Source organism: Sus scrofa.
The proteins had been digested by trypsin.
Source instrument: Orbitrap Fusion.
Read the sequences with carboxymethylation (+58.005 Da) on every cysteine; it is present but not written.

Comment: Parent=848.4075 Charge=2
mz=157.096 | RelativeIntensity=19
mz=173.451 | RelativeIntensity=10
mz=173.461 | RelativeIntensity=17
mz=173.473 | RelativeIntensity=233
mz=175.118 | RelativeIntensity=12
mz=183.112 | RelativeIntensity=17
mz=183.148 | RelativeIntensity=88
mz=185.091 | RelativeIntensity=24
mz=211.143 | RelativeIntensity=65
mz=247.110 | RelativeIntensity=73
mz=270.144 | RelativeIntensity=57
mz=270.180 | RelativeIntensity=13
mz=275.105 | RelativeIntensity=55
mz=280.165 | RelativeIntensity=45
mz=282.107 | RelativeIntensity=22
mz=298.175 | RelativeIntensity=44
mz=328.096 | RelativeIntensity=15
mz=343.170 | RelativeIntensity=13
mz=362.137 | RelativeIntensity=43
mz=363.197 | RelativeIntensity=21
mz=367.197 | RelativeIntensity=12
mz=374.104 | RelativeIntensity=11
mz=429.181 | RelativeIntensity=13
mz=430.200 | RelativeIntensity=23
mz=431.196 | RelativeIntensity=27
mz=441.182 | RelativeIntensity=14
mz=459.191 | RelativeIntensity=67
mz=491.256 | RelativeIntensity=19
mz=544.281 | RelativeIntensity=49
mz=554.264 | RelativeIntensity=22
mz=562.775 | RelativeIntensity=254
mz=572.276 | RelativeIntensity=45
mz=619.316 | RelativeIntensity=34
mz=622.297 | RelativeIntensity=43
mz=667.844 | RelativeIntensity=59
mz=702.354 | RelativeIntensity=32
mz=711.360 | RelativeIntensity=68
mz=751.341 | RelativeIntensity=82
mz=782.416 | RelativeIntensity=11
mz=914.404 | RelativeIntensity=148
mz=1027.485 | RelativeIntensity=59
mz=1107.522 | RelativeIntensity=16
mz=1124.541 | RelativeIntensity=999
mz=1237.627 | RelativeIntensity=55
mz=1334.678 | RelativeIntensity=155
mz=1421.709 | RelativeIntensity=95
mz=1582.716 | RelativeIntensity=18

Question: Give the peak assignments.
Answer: 157.096: internal SP-28 | 175.118: y1 | 183.148: internal PL-28 | 185.091: internal SP | 211.143: internal PL | 247.110: a2 | 275.105: b2 | 280.165: internal SPL-18 | 298.175: internal SPL | 362.137: b3 | 363.197: y3 | 431.196: a4 | 441.182: b4-18 | 459.191: b4 | 491.256: y4 | 544.281: a5 | 554.264: b5-18 | 562.775: y9^2 | 572.276: b5 | 619.316: y10^2 | 622.297: y5 | 667.844: y11^2 | 702.354: y12-18^2 | 711.360: y12^2 | 751.341: y6 | 782.416: b7 | 914.404: y7 | 1027.485: y8 | 1107.522: y9-17 | 1124.541: y9 | 1237.627: y10 | 1334.678: y11 | 1421.709: y12 | 1582.716: y13

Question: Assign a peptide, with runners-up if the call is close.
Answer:
1. ICSPLPLYEMQTSR [99%]

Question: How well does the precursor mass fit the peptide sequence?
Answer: Error -0.2 ppm vs. calculated m/z 848.4077.

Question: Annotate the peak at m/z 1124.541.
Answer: m/z 1124.541 is due to y9, that is, the last 9 residues (PLYEMQTSR), charge 1+.